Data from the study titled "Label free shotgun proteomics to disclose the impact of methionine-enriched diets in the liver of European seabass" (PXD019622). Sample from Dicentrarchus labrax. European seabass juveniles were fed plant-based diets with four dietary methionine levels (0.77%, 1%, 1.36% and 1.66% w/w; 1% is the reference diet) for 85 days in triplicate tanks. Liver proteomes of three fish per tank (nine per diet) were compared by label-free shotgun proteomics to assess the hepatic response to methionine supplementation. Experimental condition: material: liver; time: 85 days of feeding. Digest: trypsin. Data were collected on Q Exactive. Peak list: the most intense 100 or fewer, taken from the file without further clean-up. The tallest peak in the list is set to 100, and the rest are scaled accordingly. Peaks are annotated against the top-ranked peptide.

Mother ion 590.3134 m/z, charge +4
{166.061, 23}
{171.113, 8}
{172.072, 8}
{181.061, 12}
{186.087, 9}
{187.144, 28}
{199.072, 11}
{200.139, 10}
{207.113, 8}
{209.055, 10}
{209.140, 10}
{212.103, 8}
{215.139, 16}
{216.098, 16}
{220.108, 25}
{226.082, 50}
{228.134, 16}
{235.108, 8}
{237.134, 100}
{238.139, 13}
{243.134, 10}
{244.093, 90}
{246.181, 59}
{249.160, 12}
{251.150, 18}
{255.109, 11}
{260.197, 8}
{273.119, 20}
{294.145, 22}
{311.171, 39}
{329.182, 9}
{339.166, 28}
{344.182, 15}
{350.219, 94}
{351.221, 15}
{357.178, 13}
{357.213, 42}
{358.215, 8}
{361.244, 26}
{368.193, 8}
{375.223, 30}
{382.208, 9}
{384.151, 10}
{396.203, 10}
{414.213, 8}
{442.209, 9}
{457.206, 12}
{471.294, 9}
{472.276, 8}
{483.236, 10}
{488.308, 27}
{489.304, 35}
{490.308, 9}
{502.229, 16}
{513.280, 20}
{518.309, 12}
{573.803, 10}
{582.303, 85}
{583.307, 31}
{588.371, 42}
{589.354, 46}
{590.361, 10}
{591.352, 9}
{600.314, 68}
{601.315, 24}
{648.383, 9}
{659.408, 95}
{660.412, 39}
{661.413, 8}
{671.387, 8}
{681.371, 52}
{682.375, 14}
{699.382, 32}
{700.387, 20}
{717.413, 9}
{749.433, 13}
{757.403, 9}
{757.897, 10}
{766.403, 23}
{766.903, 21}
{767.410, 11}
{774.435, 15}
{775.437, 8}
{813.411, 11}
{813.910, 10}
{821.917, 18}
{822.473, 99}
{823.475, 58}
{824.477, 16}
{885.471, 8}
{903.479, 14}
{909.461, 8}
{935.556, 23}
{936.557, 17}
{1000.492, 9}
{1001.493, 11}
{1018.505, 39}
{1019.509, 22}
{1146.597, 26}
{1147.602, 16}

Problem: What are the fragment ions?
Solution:
246.181,y2 +VK
375.223,y3 +E
488.308,y4 +I
717.413,y6 +QT
774.435,y7 +G
903.479,y8 +E
1018.505,y9 +D
1146.597,y10 +K
573.803,y10++
766.403,y14++
237.134,b2 +VH
350.219,b3 +L
513.280,b4 +Y
600.314,b5 +S
699.382,b6 +V
357.213,y3-H2O
757.403,y7-NH3
885.471,y8-H2O
1000.492,y9-H2O
821.917,y15-NH3++
582.303,b5-H2O
681.371,b6-H2O
209.140,a2
671.387,a6
172.072,int GN
186.087,int QG
187.144,int TL-CO
200.139,int VQ-CO
215.139,int TL
216.098,int NT
228.134,int VQ
243.134,int IE
251.150,int HL
255.109,int GNT-H2O
273.119,int GNT
311.171,int NTL-H2O
329.182,int NTL
344.182,int TIE
414.213,int HLY
238.139,b2 iso1
351.221,b3 iso1
358.215,y3-H2O iso1
583.307,b5-H2O iso1
601.315,b5 iso1
682.375,b6-H2O iso1
700.387,b6 iso1
766.903,y14++ iso1
767.410,y14++ iso2
775.437,y7 iso1
1001.493,y9-H2O iso1
1019.509,y9 iso1
1147.602,y10 iso1

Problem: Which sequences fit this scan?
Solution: VHLYSVQGNTLKDEGQTIEVK - 0.99

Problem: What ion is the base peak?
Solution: The signal at m/z 237.134 is annotated b2: the first 2 residues (VH), charge 1+.